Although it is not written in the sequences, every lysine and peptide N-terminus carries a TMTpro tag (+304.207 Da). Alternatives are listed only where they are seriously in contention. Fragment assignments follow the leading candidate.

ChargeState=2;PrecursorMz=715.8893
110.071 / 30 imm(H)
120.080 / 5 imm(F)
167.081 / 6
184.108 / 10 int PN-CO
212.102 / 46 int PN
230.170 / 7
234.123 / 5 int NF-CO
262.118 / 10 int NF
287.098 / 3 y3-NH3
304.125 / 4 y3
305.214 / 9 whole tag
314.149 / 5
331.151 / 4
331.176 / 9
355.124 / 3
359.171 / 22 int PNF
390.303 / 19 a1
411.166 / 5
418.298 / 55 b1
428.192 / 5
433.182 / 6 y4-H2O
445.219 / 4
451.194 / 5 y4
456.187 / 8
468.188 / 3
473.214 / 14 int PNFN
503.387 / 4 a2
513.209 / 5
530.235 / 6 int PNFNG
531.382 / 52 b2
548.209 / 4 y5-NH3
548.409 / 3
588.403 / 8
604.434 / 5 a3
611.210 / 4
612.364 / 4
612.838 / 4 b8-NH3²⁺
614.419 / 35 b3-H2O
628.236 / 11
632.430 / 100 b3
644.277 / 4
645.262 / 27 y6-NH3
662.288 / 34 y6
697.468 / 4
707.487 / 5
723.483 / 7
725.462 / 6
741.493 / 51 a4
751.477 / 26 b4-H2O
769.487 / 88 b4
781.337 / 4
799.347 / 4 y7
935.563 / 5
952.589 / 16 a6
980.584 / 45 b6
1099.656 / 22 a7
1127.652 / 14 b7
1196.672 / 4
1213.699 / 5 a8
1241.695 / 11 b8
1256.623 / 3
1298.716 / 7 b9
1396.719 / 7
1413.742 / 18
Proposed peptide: IITHPNFNGN, 99%
Modified residues: only the fixed ones
Elemental formula: C58[13C]7H100N16[15N]2O18
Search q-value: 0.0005
Source protein: Trypsin (P00761)
Residues: 78-87
Protein's organism: Sus scrofa
Observed mass: 1429.764 Da
Residues the ladder does not order: P5-N6

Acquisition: Sample organism: Mus musculus. Conditions of this sample: strain: C57BL/6J; genotype: wild type; mixed in run: ages 6, 15, 24 and 30 months. Enzyme used for proteolysis: trypsin. Source instrument: Orbitrap Fusion Lumos.